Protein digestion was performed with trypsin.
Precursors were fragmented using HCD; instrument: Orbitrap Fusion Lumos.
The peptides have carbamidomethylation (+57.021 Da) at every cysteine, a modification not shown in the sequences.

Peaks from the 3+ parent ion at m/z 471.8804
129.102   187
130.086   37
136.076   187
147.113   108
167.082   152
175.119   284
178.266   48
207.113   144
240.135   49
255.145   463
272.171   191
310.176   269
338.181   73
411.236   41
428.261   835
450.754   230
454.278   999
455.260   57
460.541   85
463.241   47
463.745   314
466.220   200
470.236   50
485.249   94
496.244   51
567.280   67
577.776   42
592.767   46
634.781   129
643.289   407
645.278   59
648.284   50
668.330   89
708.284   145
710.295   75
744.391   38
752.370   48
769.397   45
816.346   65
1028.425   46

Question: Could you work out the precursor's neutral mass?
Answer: Evaluating 3 × (m/z − 1.00728) gives 1412.619 Da.

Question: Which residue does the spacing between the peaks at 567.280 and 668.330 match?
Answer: It works out to 101.050, which fits threonine (T) (residue mass 101.048).

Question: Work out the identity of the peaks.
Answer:
  147.113 y(1)+ +K
  310.176 y(2)+ +Y
  496.244 y(4)+ +AD
  567.280 y(5)+ +A
  668.330 y(6)+ +T
  463.241 y(8)++ +EK
  577.776 y(10)++ +ND
  643.289 y(11)++ +M
  129.102 y(1)-H2O+
  130.086 y(1)-NH3+
  634.781 y(11)-NH3++
  136.076 imm. Y

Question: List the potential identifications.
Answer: QMNDEKTAADYK
Estimated confidence: near certain, 99%
Alternative assignments: n/a

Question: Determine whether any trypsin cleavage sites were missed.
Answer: The number of missed sites is 1: after K6.

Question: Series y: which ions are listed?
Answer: y1, y2, y4, y5, y6, y8, y10 and y11.